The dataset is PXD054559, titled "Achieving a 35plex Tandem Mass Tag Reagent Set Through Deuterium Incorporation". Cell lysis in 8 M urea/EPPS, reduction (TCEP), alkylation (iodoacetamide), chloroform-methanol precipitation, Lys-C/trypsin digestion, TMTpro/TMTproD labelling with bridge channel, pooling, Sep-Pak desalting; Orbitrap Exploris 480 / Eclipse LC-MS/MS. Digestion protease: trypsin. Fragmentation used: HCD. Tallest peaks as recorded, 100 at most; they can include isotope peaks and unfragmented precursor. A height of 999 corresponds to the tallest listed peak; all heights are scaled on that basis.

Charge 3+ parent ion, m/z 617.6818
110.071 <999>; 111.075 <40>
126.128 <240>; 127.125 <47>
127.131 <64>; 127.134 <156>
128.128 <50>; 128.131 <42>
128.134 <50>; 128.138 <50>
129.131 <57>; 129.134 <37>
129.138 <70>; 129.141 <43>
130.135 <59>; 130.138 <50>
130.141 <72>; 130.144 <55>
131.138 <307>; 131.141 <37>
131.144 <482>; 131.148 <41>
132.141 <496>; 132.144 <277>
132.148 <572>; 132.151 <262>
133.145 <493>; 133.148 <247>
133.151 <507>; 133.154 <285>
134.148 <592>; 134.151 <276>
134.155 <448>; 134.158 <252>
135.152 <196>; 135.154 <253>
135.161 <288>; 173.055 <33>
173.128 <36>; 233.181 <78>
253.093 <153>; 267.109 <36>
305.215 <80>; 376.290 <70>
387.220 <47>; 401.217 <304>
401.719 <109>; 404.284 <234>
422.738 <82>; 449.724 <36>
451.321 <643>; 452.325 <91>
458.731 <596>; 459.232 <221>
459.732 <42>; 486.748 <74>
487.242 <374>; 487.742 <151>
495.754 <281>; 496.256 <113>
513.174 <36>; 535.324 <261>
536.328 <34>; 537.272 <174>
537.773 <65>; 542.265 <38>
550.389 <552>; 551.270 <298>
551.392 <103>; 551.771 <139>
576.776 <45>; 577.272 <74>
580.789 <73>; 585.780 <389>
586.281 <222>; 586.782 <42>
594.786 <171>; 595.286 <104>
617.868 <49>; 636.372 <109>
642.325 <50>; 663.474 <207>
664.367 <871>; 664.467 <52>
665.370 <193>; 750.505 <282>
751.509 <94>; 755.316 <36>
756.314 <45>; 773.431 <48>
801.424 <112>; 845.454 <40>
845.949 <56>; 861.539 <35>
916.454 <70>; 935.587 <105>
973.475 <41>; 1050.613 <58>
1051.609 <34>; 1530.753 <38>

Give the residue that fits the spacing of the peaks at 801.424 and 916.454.
The residue matching the gap of 115.030 is aspartate (D), residue mass 115.027.

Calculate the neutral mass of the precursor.
The calculation (m/z − 1.00728) × 3 returns 1850.024 Da.

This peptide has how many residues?
11 residues in total.

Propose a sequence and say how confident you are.
1) [TMTpro]-VMEHDGQSLVK[TMTpro] (near certain, 99%)

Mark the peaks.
[(451.321, "y_1+"), (550.389, "y_2+"), (663.474, "y_3+"), (750.505, "y_4+"), (935.587, "y_6+"), (1050.613, "y_7+"), (404.284, "b_1+"), (535.324, "b_2+"), (664.367, "b_3+"), (801.424, "b_4+"), (401.217, "b_4++"), (916.454, "b_5+"), (458.731, "b_5++"), (973.475, "b_6+"), (487.242, "b_6++"), (551.270, "b_7++"), (594.786, "b_8++"), (861.539, "y_5-NH3+"), (449.724, "b_5-H2O++"), (542.265, "b_7-H2O++"), (585.780, "b_8-H2O++"), (642.325, "b_9-H2O++"), (376.290, "a_1+"), (636.372, "a_3+"), (773.431, "a_4+"), (173.055, "int DG"), (253.093, "int HD"), (267.109, "int EH"), (513.174, "int MEHD"), (110.071, "H immonium"), (305.215, "intact tag"), (126.128, "reporter ion"), (127.125, "reporter ion"), (127.131, "reporter ion"), (127.134, "reporter ion"), (128.128, "reporter ion"), (128.131, "reporter ion"), (128.134, "reporter ion"), (128.138, "reporter ion"), (129.131, "reporter ion"), (129.134, "reporter ion"), (129.138, "reporter ion"), (129.141, "reporter ion"), (130.135, "reporter ion"), (130.138, "reporter ion"), (130.141, "reporter ion"), (130.144, "reporter ion"), (131.138, "reporter ion"), (131.141, "reporter ion"), (131.144, "reporter ion"), (131.148, "reporter ion"), (132.141, "reporter ion"), (132.144, "reporter ion"), (132.148, "reporter ion"), (132.151, "reporter ion"), (133.145, "reporter ion"), (133.148, "reporter ion"), (133.151, "reporter ion"), (133.154, "reporter ion"), (134.148, "reporter ion"), (134.151, "reporter ion"), (134.155, "reporter ion"), (134.158, "reporter ion"), (135.152, "reporter ion"), (135.154, "reporter ion"), (135.161, "reporter ion"), (111.075, "H immonium iso1"), (401.719, "b_4++ iso1"), (452.325, "y_1+ iso1"), (459.232, "b_5++ iso1"), (459.732, "b_5++ iso2"), (487.742, "b_6++ iso1"), (536.328, "b_2+ iso1"), (551.392, "y_2+ iso1"), (551.771, "b_7++ iso1"), (586.281, "b_8-H2O++ iso1"), (586.782, "b_8-H2O++ iso2"), (595.286, "b_8++ iso1"), (665.370, "b_3+ iso1"), (751.509, "y_4+ iso1"), (1051.609, "y_7+ iso1")]

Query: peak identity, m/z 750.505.
The ion y_4+ accounts for m/z 750.505: the last 4 residues (SLVK), charge 1+.

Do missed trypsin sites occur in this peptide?
No missed sites.

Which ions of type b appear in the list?
b1, b2, b3, b4, b5, b6, b7 and b8.

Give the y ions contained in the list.
y1, y2, y3, y4, y6 and y7.